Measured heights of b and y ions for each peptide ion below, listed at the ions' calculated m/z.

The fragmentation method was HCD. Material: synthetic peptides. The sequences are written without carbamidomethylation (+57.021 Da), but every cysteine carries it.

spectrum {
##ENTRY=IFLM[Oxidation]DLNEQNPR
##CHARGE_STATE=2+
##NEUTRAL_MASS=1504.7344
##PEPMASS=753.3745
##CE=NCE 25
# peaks
175.119[70] "y1"
261.160[569] "b2"
272.172[509] "y2"
374.244[280] "b3"
386.215[190] "y3"
514.273[220] "y4"
521.279[160] "b4"
566.756[190] "y9++"
623.298[999] "y10++"
636.306[190] "b5"
643.316[300] "y5"
696.832[360] "y11++"
749.390[90] "b6"
757.359[629] "y6"
870.443[260] "y7"
985.470[759] "y8"
1132.505[559] "y9"
1234.577[80] "b10"
1245.589[380] "y10"
}

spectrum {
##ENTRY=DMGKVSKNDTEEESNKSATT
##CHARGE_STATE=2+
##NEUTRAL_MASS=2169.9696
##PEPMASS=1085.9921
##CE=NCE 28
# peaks
432.191[154] "b4"
507.277[154] "y5"
531.260[384] "b5"
618.292[77] "b6"
621.320[77] "y6"
708.352[154] "y7"
746.387[154] "b7"
832.857[77] "b15++"
837.395[77] "y8"
896.905[692] "b16++"
940.421[538] "b17++"
962.958[307] "y18++"
975.456[307] "b9"
975.939[999] "b18++"
1026.463[999] "b19++"
1028.479[615] "y19++"
1196.528[154] "y11"
1205.547[77] "b11"
}

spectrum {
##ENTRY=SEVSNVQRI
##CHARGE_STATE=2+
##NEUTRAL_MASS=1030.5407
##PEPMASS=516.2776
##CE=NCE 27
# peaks
217.082[869] "b2"
288.203[110] "y2"
316.150[150] "b3"
358.706[10] "y6++"
403.182[40] "b4"
408.240[110] "y7++"
416.262[250] "y3"
450.730[20] "b8++"
515.330[150] "y4"
517.225[10] "b5"
616.294[30] "b6"
629.373[250] "y5"
716.405[999] "y6"
815.473[609] "y7"
}

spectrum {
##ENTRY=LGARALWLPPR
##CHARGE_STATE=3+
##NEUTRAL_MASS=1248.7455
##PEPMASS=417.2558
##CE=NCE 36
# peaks
171.113[50] "b2"
175.119[619] "y1"
185.116[120] "y3++"
272.172[350] "y2"
369.224[999] "y3"
398.251[120] "b4"
469.288[170] "b5"
482.309[220] "y4"
540.327[50] "y9++"
568.838[310] "y10++"
582.372[350] "b6"
668.388[80] "y5"
768.452[420] "b7"
781.472[30] "y6"
852.509[50] "y7"
}

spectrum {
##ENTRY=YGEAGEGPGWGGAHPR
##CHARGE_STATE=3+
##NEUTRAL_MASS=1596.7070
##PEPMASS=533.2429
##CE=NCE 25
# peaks
175.119[20] "y1"
205.119[10] "y3++"
221.092[400] "b2"
269.148[30] "y5++"
272.172[190] "y2"
297.659[120] "y6++"
350.135[350] "b3"
390.699[70] "y7++"
409.231[70] "y3"
419.209[10] "y8++"
421.172[190] "b4"
467.736[270] "y9++"
478.193[20] "b5"
496.246[689] "y10++"
537.289[110] "y5"
560.768[120] "y11++"
589.279[989] "y12++"
594.311[470] "y6"
607.236[70] "b6"
624.797[999] "y13++"
663.779[20] "b14++"
664.257[30] "b7"
689.318[380] "y14++"
717.829[849] "y15++"
780.390[50] "y7"
818.332[80] "b9"
837.411[50] "y8"
934.464[40] "y9"
991.486[50] "y10"
1004.411[10] "b10"
}

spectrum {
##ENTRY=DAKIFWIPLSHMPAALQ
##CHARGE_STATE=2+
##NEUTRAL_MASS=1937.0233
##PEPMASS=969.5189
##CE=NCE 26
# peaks
147.076[370] "y1"
260.160[148] "y2"
315.166[148] "b3"
331.198[37] "y3"
428.250[407] "b4"
499.287[333] "y5"
575.319[222] "b5"
630.328[111] "y6"
654.859[37] "b11++"
720.379[37] "b12++"
761.398[222] "b6"
804.424[222] "b14++"
839.942[518] "b15++"
854.419[74] "y8"
874.482[592] "b7"
896.484[555] "b16++"
912.005[74] "y16++"
1064.556[999] "y10"
1177.640[222] "y11"
1363.719[74] "y12"
1439.750[74] "b12"
1510.787[111] "y13"
}

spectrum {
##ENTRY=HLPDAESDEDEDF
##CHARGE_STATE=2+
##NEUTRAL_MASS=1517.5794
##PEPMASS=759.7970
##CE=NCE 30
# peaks
166.086[999] "y1"
251.150[649] "b2"
281.113[889] "y2"
332.158[70] "b6++"
375.674[30] "b7++"
410.156[40] "y3"
463.230[140] "b4"
534.267[220] "b5"
663.310[649] "b6"
750.342[280] "b7"
865.369[380] "b8"
994.411[390] "b9"
1109.438[470] "b10"
1238.481[390] "b11"
1353.508[390] "b12"
}

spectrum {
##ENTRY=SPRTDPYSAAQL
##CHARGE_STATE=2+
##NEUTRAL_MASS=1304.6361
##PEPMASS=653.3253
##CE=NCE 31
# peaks
132.102[110] "y1"
185.092[10] "b2"
260.160[290] "y2"
327.664[40] "b6++"
331.198[60] "y3"
341.193[20] "b3"
402.235[10] "y4"
409.196[80] "b7++"
442.241[20] "b4"
452.712[380] "b8++"
488.230[310] "b9++"
523.749[140] "b10++"
557.268[749] "b5"
654.321[130] "b6"
749.383[20] "y7"
817.384[430] "b7"
904.416[360] "b8"
975.453[759] "b9"
1046.490[999] "b10"
1174.549[110] "b11"
}

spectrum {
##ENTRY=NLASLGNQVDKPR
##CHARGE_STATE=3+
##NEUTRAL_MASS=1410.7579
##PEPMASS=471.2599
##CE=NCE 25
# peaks
228.134[160] "b2"
272.172[30] "y2"
299.171[50] "b3"
400.267[50] "y3"
428.735[10] "y7++"
457.246[150] "y8++"
513.788[100] "y9++"
515.294[30] "y4"
557.304[370] "y10++"
592.823[999] "y11++"
614.362[20] "y5"
649.365[30] "y12++"
913.485[30] "y8"
}

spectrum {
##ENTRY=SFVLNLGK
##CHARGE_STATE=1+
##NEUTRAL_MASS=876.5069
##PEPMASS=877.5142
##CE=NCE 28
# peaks
147.113[30] "y1"
204.134[180] "y2"
235.108[410] "b2"
317.218[430] "y3"
334.176[999] "b3"
431.261[799] "y4"
447.260[330] "b4"
544.345[599] "y5"
561.303[490] "b5"
643.414[260] "y6"
674.387[529] "b6"
731.409[60] "b7"
790.482[20] "y7"
}

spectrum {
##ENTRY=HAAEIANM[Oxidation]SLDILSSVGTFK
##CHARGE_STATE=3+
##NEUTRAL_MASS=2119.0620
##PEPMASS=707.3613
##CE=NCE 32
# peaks
147.113[80] "y1"
209.103[220] "b2"
280.140[70] "b3"
294.181[170] "y2"
297.156[80] "b6++"
354.177[90] "b7++"
395.229[170] "y3"
409.183[260] "b4"
419.737[10] "y8++"
427.695[659] "b8++"
452.250[380] "y4"
471.211[120] "b9++"
476.279[10] "y9++"
522.267[500] "b5"
527.753[20] "b10++"
551.319[200] "y5"
585.266[140] "b11++"
593.304[539] "b6"
638.351[350] "y6"
641.808[40] "b12++"
698.350[40] "b13++"
707.347[709] "b7"
725.383[999] "y7"
838.467[819] "y8"
854.383[180] "b8"
941.415[200] "b9"
951.551[270] "y9"
1054.499[60] "b10"
1066.578[679] "y10"
1169.526[440] "b11"
1179.662[150] "y11"
1266.694[120] "y12"
1282.610[80] "b12"
}

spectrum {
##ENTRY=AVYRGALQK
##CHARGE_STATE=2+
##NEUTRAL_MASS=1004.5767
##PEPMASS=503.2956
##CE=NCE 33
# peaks
147.113[380] "y1"
171.113[100] "b2"
275.171[80] "y2"
309.672[30] "b6++"
366.214[30] "b7++"
388.255[30] "y3"
418.243[50] "y7++"
430.243[20] "b8++"
467.777[60] "y8++"
490.277[90] "b4"
516.314[60] "y5"
547.299[40] "b5"
618.336[420] "b6"
672.415[30] "y6"
731.420[999] "b7"
835.478[240] "y7"
859.478[579] "b8"
934.547[20] "y8"
}